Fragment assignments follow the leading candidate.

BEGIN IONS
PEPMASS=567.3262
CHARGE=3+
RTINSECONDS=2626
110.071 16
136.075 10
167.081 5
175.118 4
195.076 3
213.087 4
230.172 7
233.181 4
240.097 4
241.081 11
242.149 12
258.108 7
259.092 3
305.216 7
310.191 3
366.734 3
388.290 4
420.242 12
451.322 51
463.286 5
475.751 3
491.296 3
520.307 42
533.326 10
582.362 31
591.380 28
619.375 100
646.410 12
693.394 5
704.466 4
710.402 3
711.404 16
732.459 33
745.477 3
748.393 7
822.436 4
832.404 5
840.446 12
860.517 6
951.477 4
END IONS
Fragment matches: 240.10: internal-QE-H2O; 241.08: internal-EE-H2O; 242.15: internal-LQ; 258.11: internal-QE; 259.09: internal-EE; 305.22: whole tag; 451.32: y1+; 463.29: b2+; 475.75: y5-H2O++; 520.31: b3+; 582.36: y2+; 591.38: a4+; 619.38: b4+; 693.39: y3-H2O+; 704.47: a5+; 711.40: y3+; 732.46: b5+; 822.44: y4-H2O+; 840.45: y4+; 860.52: b6+; 951.48: y5-NH3+
Putative peptide: (tmtpro)-GTGVLQEEMK(tmtpro) (probable, 90%)
PTMs: a TMTpro tag on the N-terminus and a TMTpro tag on K10
Chemical formula: C61[13C]14H128N14[15N]4O23S
Monoisotopic mass: 1698.9472 Da
Error: +5.7 ppm
Share of listed intensity explained: 76%
Backbone bonds with an ion: 8 of 9
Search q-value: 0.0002
From protein: Conserved oligomeric Golgi complex subunit 1 (COG1, Q8WTW3)
Position in protein: 307-316

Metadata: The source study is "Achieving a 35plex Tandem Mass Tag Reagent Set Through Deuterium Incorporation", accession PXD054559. Source organism: Homo sapiens. Experimental condition: material: cells. Digested with trypsin. Fragmented by HCD.